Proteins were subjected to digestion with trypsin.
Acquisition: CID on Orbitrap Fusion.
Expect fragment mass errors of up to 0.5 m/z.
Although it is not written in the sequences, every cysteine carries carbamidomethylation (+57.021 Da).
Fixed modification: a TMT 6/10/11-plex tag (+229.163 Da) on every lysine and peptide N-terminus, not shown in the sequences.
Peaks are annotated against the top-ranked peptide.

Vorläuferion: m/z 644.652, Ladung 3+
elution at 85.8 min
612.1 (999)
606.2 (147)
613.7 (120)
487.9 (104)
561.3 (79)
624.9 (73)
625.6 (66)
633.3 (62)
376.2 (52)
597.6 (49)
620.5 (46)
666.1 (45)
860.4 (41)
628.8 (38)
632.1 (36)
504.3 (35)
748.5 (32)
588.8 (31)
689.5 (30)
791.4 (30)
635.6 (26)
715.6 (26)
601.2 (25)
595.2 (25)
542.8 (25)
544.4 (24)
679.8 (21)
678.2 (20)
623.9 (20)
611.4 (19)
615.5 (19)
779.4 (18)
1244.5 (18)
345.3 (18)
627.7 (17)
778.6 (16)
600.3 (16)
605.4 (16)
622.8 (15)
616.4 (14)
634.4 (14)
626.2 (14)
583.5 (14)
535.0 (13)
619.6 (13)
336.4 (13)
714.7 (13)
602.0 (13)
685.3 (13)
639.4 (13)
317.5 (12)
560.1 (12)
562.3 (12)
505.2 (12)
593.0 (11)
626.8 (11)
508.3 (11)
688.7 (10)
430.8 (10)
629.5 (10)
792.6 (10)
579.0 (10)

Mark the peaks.
y(1) = 376.2, y(6)^2 = 487.9, y(2) = 504.3, y(2) isotope = 505.2, parent-H3PO4^3 = 612.1, y(3) = 633.3, y(3) isotope = 634.4, b(5) = 791.4

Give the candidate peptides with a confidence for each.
{"TVTM[+15.9949]IS[+79.9663]PEDEQK": 0.99}

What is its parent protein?
Uncharacterized protein KIAA0513 (Kiaa0513, Q8R0A7), residues 270 to 281; number of other genes with the same peptide: 1.